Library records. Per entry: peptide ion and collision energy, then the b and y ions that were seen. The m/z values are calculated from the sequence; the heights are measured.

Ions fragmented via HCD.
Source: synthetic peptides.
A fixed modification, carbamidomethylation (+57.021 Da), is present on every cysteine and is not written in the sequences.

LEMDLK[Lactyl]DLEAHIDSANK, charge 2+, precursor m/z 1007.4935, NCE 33
147.113 124 y1
243.134 999 b2
261.156 214 y2
332.193 90 y3
374.174 90 b3
419.225 215 y4
489.201 416 b4
534.252 383 y5
602.285 77 b5
647.336 267 y6
763.396 79 y13++
784.395 324 y7
855.432 415 y8
934.441 51 b16++
984.474 261 y9
1097.559 318 y10
1212.585 781 y11
1367.651 88 b11
1412.702 434 y12
1525.786 118 y13
1640.813 122 y14

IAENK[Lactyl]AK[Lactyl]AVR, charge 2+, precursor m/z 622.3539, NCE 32
175.119 728 y1
185.128 691 b2
274.187 293 y2
314.171 114 b3
345.224 542 y3
350.187 11 b6++
408.751 49 y6++
428.214 169 b4
450.245 13 b7++
465.772 137 y7++
545.341 737 y4
565.812 105 y9++
616.378 999 y5
628.330 76 b5
699.367 87 b6
816.494 368 y6
899.483 6 b7
930.537 859 y7
970.520 10 b8
1059.579 773 y8
1130.616 456 y9

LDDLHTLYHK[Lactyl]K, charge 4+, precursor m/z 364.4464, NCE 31
147.113 449 y1
229.118 91 b2
242.648 133 y3++
297.648 16 b5++
324.179 93 y4++
333.519 146 y7+++
344.145 31 b3
347.229 999 y2
371.213 163 y8+++
380.721 4 y5++
409.556 70 y9+++
431.245 130 y6++
436.891 5 b10+++
447.898 383 y10+++
484.288 185 y3
486.245 51 b8++
499.775 215 y7++
556.317 99 y8++
613.830 37 y9++
647.351 121 y4
695.336 23 b6
760.435 54 y5
808.420 4 b7
861.483 57 y6
998.542 2 y7

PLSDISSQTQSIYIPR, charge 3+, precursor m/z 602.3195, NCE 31
175.119 203 y1
211.144 234 b2
272.172 509 y2
274.663 19 y4++
298.176 170 b3
331.205 7 y5++
385.256 253 y3
413.203 316 b4
438.751 3 y7++
489.274 2 y8++
526.287 268 b5
548.319 999 y4
613.319 175 b6
661.403 328 y5
700.351 42 b7
748.435 838 y6
828.410 141 b8
854.449 2 y15++
876.494 204 y7
929.457 41 b9
977.541 144 y8
1057.516 16 b10
1105.600 1 y9
1144.548 30 b11
1192.632 4 y10
1257.632 3 b12
1279.664 11 y11

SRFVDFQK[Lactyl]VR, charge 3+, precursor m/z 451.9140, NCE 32
175.119 999 y1
196.108 9 b3++
237.655 36 y3++
244.140 135 b2
274.187 470 y2
301.685 43 y4++
303.156 62 b5++
376.690 21 b6++
391.209 212 b3
440.719 6 b7++
474.303 771 y3
490.277 191 b4
540.777 9 b8++
590.311 28 b9++
602.362 400 y4
605.304 782 b5
749.430 88 y5
752.373 118 b6
864.457 60 y6
880.431 93 b7
1080.547 9 b8

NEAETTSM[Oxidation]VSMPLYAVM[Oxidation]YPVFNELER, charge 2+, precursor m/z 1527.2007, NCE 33
175.119 601 y1
244.093 515 b2
304.162 252 y2
1003.521 999 y8
1483.725 298 y12
1646.788 275 y13
1856.925 481 y15

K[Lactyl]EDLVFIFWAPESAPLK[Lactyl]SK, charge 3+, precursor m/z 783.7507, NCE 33
147.113 96 y1
234.145 95 y2
322.703 50 y5++
329.176 49 b5++
434.261 132 y3
514.785 379 y9++
547.345 54 y4
550.303 23 y10++
644.398 561 y5
715.435 134 y6
802.467 412 y7
931.509 155 y8
1010.543 57 y17++
1028.562 999 y9
1099.599 263 y10
1250.646 36 b9

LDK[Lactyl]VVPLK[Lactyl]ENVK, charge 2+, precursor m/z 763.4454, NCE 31
147.113 237 y1
229.118 192 b2
246.181 32 y2
360.224 36 y3
429.234 999 b3
489.267 85 y4
528.303 341 b4
627.371 54 b5
689.383 114 y5
690.393 19 b11++
802.467 86 y6
899.520 918 y7
998.588 427 y8
1097.656 102 y9

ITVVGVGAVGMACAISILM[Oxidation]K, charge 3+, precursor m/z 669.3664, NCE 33
147.113 274 y1
215.139 433 b2
294.148 441 y2
314.207 383 b3
407.232 571 y3
413.276 133 b4
470.297 154 b5
520.316 223 y4
569.366 114 b6
607.348 999 y5
626.387 179 b7
697.424 264 b8
720.432 641 y6
791.470 563 y7
796.493 132 b9
853.514 397 b10
1210.599 153 y11

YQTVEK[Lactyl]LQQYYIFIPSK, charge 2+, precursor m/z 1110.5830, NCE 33
147.113 302 y1
234.145 162 y2
292.129 366 b2
331.198 999 y3
393.177 141 b3
444.282 170 y4
591.350 88 y5
1030.561 93 y8
1399.762 103 y11